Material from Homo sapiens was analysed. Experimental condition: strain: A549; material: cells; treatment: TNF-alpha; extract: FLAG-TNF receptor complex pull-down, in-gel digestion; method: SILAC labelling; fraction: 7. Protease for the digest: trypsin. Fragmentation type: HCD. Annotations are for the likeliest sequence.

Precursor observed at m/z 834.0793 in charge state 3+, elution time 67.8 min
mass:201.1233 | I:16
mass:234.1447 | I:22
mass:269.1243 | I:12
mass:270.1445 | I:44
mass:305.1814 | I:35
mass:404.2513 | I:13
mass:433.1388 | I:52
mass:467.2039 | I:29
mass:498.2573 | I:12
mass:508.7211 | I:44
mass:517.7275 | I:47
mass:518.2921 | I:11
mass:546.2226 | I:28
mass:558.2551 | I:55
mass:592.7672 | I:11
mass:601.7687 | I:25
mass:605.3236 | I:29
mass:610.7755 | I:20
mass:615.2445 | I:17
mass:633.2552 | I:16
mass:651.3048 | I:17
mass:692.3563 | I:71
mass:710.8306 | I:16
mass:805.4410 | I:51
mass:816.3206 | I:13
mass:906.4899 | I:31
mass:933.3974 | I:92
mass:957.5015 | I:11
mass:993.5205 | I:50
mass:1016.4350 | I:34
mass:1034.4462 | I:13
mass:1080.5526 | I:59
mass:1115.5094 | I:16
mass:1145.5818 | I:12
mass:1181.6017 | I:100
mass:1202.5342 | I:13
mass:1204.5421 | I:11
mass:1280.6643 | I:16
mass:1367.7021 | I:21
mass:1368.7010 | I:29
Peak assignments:
234.1447 → y2 +SK
305.1814 → y3 +A
404.2513 → y4 +V
518.2921 → y5 +N
605.3236 → y6 +S
692.3563 → y7 +S
805.4410 → y8 +I
906.4899 → y9 +T
993.5205 → y10 +S
1080.5526 → y11 +S
1181.6017 → y12 +T
1280.6643 → y13 +V
1367.7021 → y14 +S
433.1388 → b4
546.2226 → b5 +L
633.2552 → b6 +S
933.3974 → b9 +SNV
1034.4462 → b10 +T
615.2445 → b6-H2O
816.3206 → b8-H2O
1016.4350 → b10-H2O
1115.5094 → b11-H2O
1202.5342 → b12-H2O
201.1233 → LS internal
1368.7010 → y14+i
Peptide matches:
* (+42.01)-MSGDLSSNVTVSVTSSTISSNVASK 99%
Theoretical neutral mass: 2499.2010 Da; Intensity explained: 70%; Backbone bonds with an ion: 18 of 24; Protein: Keratin, type II cytoskeletal 2 epidermal (KRT2, P35908); Taxon: Homo sapiens; Precursor neutral mass: 2499.216 Da; Residues whose order the peaks leave open: M1-D4, S7-V9, S24-K25